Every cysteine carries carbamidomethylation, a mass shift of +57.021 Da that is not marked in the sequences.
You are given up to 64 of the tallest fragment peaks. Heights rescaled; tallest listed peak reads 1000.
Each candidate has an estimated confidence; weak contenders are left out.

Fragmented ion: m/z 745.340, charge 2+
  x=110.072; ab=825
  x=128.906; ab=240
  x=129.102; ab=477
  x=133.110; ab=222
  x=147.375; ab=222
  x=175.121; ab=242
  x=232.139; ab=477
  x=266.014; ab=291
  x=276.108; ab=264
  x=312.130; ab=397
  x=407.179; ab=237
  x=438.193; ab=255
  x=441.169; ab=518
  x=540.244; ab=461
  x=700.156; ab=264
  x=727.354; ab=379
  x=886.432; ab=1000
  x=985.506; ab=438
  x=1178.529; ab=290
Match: SSHEVFAM(ox)HLCR (high)
Explained intensity: 56%
Bonds covered: 4 of 11
Species: Homo sapiens
Neutral mass: 1488.665 Da
Peak labels: 110.07 [H immonium], 175.12 [y1], 312.13 [b3], 441.17 [b4], 540.24 [b5], 886.43 [y7-CH4SO], 985.51 [y8-CH4SO], 1178.53 [y9]

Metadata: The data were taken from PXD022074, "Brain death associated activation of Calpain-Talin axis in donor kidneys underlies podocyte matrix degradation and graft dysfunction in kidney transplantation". The specimen is from Homo sapiens. Sample details: run type: fraction series; material: kidney cortex biopsy, pooled; fraction: gel slice 16. Cleavage enzyme: trypsin. The peptides were measured on Q Exactive HF.